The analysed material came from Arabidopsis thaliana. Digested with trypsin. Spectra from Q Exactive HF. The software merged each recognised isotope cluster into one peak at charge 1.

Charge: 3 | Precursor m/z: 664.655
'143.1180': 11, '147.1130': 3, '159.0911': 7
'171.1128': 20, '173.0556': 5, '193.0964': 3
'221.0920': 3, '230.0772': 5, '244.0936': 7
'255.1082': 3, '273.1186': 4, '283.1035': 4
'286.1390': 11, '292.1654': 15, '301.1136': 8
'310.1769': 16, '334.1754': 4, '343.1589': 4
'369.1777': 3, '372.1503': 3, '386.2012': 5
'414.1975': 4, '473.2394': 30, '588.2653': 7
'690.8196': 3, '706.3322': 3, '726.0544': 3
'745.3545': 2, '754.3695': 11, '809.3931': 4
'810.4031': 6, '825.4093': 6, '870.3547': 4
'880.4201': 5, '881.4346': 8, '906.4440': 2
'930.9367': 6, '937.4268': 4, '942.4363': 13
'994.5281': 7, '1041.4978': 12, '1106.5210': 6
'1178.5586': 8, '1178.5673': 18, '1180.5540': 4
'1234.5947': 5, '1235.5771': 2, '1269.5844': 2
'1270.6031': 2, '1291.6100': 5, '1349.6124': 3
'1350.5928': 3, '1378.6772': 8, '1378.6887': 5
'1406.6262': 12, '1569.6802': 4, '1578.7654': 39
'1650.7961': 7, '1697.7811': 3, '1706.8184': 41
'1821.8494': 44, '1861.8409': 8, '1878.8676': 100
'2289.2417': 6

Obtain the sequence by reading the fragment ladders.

The precursor ion (m/z 664.655, charge 3+) has a neutral mass of 1990.943 Da.

In the y series, reading runs from the C-terminus and begins at water plus a proton (19.018):
y2 310.1769: +291.1591 = a gap that could be K + Y
y3 473.2394: +163.0625 = Y
y4 588.2653: +115.0259 = D
y5 942.4363: +354.1710 = K(+226.08)
y6 1041.4978: +99.0615 = V
y7 1178.5673: +137.0695 = H
y9 1378.6772: +200.1099 = a gap that could be L/I + S, or T + V
y11 1578.7654: +200.0882 = a gap that could be A + E
y ion 1706.8184: +128.0530 = a gap that could be Q, or A + G
y ion 1821.8494: +115.0310 = D
y ion 1878.8676: +57.0182 = G
Spacing between the final y ion and MH+: 113.08 = L/I

From the N-terminus, the b series, with one proton (1.007) as its origin:
b2 171.1128: +170.1055 = a gap that could be A + V, or G + L/I
b3 286.1390: +115.0262 = D
b4 343.1589: +57.0199 = G
b5 414.1975: +71.0386 = A

What the steps support is LGDGA{200.0882}{200.1099}HVK(+226.08)DY{291.1591}; they leave the rest open. L stands for leucine or isoleucine, which have the same mass.

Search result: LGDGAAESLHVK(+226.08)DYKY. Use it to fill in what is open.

AE weighs 200.080, for the gap of 200.0882.
SL weighs 200.116, for the gap of 200.1099.
KY weighs 291.158, for the gap of 291.1591.
Peptide mass: 1990.946 Da (calculated).

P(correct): 90%
Assignments: y2 at 310.1769, y3 at 473.2394, y4 at 588.2653, y5 at 942.4363, y6 at 1041.4978, y7 at 1178.5673, y9 at 1378.6772, y10++ at 754.3695, y11 at 1578.7654, y12++ at 825.4093, y13 at 1706.8184, y14 at 1821.8494, y15 at 1878.8676, b2 at 171.1128, b3 at 286.1390, b4 at 343.1589, b5 at 414.1975, y2-H2O at 292.1654, y10-H2O++ at 745.3545, y15-NH3 at 1861.8409, y15-H2O++ at 930.9367, a2 at 143.1180, a5 at 386.2012, int(GD) at 173.0556, int(GDG) at 230.0772, int(DGA) at 244.0936, int(GDGA) at 301.1136, int(HVK(+226.08)D) at 706.3322